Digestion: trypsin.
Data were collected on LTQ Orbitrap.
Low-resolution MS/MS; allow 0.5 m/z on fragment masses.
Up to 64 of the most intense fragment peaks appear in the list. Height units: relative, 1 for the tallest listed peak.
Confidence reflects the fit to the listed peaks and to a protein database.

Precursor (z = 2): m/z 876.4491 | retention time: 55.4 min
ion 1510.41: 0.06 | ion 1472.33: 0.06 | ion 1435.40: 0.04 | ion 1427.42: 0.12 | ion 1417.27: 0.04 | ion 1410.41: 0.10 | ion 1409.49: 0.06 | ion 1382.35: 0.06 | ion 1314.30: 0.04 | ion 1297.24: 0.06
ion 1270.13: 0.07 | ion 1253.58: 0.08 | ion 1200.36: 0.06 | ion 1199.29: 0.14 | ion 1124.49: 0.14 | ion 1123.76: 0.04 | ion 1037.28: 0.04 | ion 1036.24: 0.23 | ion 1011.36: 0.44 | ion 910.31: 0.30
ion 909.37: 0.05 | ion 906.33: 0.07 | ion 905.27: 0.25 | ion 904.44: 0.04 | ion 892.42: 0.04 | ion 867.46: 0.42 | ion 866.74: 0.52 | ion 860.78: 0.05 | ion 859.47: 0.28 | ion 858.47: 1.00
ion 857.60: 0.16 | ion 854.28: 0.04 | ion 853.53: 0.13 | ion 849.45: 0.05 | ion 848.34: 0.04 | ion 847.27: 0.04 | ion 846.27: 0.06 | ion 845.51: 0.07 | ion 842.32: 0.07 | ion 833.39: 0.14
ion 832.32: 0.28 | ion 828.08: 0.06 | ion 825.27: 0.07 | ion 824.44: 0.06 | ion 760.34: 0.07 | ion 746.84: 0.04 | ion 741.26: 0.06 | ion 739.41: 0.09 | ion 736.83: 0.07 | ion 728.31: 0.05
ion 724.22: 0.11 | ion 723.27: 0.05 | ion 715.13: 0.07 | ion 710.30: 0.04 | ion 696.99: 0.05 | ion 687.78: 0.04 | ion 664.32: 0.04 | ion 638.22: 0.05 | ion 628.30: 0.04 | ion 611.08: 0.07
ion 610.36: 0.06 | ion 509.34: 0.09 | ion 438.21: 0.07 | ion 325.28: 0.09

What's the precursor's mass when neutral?
1750.884 Da, from (m/z − 1.00728) × 2.

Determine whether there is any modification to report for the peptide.
Yes, the peptide is modified: a heavy SILAC label on R16.

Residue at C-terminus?
Arginine (R).

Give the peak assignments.
325.28 is y3, 438.21 is y4, 509.34 is y5, 638.22 is y6, 739.41 is y7, 853.53 is y8, 910.31 is y9, 1011.36 is y10, 1124.49 is y11, 1253.58 is y12, 628.30 is b5, 741.26 is b6, 842.32 is b7, 1427.42 is b13, 892.42 is y9-18, 610.36 is b5-18, 611.08 is b5-17, 723.27 is b6-18, 724.22 is b6-17, 824.44 is b7-18, 825.27 is b7-17, 1409.49 is b13-18, 867.46 is prec-18(2+)

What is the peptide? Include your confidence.
- QIQEEITGNTEALSGR[Label:13C(6)] (99%)